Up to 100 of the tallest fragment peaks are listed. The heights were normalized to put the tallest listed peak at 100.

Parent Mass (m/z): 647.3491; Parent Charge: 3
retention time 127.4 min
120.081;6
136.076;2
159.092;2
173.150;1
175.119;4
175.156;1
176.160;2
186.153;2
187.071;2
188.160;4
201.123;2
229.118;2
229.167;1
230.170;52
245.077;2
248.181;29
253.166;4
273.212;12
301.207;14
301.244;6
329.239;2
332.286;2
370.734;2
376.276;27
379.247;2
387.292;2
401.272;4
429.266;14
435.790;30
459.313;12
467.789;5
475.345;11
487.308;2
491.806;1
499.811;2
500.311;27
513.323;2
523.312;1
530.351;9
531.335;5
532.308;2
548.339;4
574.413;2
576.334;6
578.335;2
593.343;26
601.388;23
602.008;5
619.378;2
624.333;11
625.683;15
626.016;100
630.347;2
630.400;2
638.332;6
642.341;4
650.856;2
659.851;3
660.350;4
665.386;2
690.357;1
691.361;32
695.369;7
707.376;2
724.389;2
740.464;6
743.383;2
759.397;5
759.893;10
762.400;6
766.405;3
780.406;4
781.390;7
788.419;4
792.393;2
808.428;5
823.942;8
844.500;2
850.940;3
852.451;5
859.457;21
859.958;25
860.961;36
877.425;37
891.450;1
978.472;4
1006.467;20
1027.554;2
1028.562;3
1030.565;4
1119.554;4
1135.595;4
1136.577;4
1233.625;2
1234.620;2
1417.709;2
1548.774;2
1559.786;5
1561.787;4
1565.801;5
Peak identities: 376.28 is y1, 523.31 is y2, 665.39 is y4, 467.79 is y6++, 532.31 is y7++, 301.21 is b1, 429.27 is b2, 576.33 is b3, 691.36 is b4, 762.40 is b5, 877.43 is b6, 1006.47 is b7, 1119.55 is b8, 638.33 is b9++, 459.31 is y2-CH4SO, 530.35 is y3-CH4SO, 601.39 is y4-CH4SO, 435.79 is y6-CH4SO++, 500.31 is y7-CH4SO++, 273.21 is a1, 401.27 is a2, 548.34 is a3, 978.47 is a7, 626.02 is precursor-CH4SO+++, 120.08 is immonium F, 230.17 is cleaved tag
Ranking:
1. (tmt)-AQFDADELRAAM(ox)K(tmt) (99%)
Elemental formula: C78[13C]8H140N20[15N]2O26S
Mass error: +0.8 ppm
Matched intensity: 55%
Bond coverage: 11 of 12
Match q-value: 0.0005
Taxon: Homo sapiens
Specificity: one end was not made by the enzyme
Order taken from the database: none

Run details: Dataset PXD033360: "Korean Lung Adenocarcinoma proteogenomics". Source organism: Homo sapiens. The sample: material: lung tissue; clinical group: never-smoker lung adenocarcinoma without EGFR or ALK alteration; extract: tryptic peptides, high-pH reversed-phase fraction, global proteome; fraction: 10. The peptides result from digestion with trypsin. Instrument used: Q Exactive. Fragmentation used: HCD.